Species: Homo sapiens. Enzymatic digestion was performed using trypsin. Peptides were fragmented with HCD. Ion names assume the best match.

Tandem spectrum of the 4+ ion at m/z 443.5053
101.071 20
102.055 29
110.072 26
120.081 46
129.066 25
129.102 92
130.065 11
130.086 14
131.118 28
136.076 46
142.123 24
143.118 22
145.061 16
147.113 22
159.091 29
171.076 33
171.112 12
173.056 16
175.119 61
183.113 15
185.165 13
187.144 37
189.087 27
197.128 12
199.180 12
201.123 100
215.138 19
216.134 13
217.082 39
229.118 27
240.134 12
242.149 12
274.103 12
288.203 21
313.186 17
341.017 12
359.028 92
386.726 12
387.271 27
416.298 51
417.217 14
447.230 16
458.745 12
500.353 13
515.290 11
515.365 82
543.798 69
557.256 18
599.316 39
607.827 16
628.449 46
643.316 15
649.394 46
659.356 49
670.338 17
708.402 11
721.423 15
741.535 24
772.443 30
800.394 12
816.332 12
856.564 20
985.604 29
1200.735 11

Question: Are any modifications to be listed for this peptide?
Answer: No, there is none to report.

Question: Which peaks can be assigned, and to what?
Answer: y1 +K = 147.11; y3 +LR = 416.30; y4 +V = 515.37; y5 +L = 628.45; y6 +L = 741.54; y7 +D = 856.56; y8 +E = 985.60; y10 +SK = 1200.74; y11++ +P = 649.39; y13++ +GS = 721.42; b2 +IT = 215.14; y1-H2O = 129.10; y1-NH3 = 130.09; b2-H2O = 197.13; a2 = 187.14; int. TDG = 274.10; int. PSK = 313.19; int. PSKED = 557.26; int. PSKEDL = 670.34; E immonium = 102.06

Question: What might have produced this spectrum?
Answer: ITDGSPSKEDLLVLRK
Assignment confidence: 99%

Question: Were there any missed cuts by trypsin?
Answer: 2 missed, following K8 and R15.

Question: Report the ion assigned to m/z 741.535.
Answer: At m/z 741.535: y6, corresponding to the last 6 residues (LLVLRK), charge 1+.

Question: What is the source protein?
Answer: Cohesin subunit SA-1 (STAG1, Q8WVM7), residues 752 to 767.